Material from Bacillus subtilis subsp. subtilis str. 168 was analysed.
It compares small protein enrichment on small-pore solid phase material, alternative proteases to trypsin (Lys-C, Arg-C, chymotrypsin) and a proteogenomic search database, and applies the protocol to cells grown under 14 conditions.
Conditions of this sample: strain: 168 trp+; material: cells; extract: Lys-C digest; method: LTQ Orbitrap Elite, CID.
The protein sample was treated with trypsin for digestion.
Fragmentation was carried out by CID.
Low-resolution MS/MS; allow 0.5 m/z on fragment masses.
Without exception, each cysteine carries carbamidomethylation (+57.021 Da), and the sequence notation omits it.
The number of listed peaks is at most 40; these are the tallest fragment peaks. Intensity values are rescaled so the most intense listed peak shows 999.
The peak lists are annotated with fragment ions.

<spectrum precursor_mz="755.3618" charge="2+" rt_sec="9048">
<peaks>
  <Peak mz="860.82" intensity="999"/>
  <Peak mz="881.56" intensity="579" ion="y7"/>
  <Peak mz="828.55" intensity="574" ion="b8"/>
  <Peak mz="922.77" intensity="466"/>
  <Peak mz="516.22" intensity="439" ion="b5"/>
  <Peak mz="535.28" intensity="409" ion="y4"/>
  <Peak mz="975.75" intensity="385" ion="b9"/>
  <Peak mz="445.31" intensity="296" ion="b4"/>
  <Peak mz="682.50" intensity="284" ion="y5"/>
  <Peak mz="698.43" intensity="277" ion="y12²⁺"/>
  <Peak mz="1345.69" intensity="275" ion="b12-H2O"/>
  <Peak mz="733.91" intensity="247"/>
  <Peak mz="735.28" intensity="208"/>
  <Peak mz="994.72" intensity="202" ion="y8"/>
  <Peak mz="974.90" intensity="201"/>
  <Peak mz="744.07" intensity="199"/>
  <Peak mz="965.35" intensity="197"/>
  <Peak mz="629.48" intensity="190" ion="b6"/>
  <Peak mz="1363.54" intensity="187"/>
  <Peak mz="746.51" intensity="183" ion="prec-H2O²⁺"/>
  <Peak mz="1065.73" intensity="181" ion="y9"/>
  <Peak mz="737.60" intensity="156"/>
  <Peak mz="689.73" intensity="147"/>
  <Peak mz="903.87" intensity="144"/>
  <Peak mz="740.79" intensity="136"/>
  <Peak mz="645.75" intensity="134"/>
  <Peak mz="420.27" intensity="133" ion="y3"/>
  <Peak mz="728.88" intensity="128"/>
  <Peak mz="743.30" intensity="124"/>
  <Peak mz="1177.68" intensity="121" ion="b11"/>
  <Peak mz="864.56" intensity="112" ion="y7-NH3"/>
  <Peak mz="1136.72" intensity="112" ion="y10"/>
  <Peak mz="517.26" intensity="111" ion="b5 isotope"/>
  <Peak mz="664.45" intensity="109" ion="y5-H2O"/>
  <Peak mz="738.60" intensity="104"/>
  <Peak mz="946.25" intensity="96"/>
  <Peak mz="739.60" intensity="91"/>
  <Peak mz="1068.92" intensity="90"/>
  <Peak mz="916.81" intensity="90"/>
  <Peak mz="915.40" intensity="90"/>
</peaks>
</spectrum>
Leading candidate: [+43.0058]-AMQAALQAFDSWK
Estimated probability: 0.90
Modified residues: carbamylation on the N-terminus
Calculated mass: 1508.7082 Da
Precursor error: +0.6 ppm
Share of listed intensity explained: 54%
Species: Bacillus subtilis
Observed mass: 1508.709 Da
Residues the ladder does not order: M2-Q3, Q7-A8, W12-K13